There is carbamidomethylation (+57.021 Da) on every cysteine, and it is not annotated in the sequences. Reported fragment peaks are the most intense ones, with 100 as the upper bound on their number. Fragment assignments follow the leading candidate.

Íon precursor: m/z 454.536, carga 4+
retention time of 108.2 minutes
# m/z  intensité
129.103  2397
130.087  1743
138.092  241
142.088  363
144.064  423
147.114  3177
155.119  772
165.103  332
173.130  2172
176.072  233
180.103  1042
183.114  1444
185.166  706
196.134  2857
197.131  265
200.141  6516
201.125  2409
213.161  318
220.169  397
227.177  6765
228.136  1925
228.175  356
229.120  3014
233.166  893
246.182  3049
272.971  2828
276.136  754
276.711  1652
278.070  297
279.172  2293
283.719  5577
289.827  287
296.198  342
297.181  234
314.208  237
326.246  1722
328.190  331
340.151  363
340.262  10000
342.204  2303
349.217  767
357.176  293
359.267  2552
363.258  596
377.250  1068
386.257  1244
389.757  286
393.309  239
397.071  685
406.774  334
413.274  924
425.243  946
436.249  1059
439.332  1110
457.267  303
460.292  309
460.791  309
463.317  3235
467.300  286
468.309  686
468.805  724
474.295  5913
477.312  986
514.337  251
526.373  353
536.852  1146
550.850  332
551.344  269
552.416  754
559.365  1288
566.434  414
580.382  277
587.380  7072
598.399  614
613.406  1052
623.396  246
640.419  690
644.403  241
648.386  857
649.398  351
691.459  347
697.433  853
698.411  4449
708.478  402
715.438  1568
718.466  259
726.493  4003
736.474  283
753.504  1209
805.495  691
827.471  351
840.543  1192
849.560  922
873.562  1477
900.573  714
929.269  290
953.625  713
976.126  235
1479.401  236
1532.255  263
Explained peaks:
y1-H2O: 129.103
y1-NH3: 130.087
y1: 147.114
a2: 200.141
b2: 228.136
y2: 246.182
internal LSI-H2O: 296.198
internal LSI: 314.208
internal DLV: 328.190
internal LDL: 342.204
y6-H2O^2: 349.217
internal QLD: 357.176
y3: 359.267
b7^2: 377.250
y4-NH3: 457.267
b4-NH3: 467.300
b9-H2O^2: 468.309
b9-NH3^2: 468.805
y4: 474.295
b9^2: 477.312
b10^2: 550.850
y5: 587.380
b6-NH3: 623.396
b6: 640.419
y6-H2O: 697.433
y6-NH3: 698.411
y6: 715.438
b7-NH3: 736.474
b7: 753.504
b8: 840.543
b9: 953.625
Rank 1: NLKKGVLSIFQLDLVK (very strong)
PTMs: none | Neutral mass: 1814.115 Da

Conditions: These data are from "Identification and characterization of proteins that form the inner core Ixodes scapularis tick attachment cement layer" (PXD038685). Organisms in this study: Ixodes scapularis and Oryctolagus cuniculus. The sample: extract: urea protein extract, trypsin digest. Proteolysis: trypsin. Mass spectrometer used: Q Exactive HF.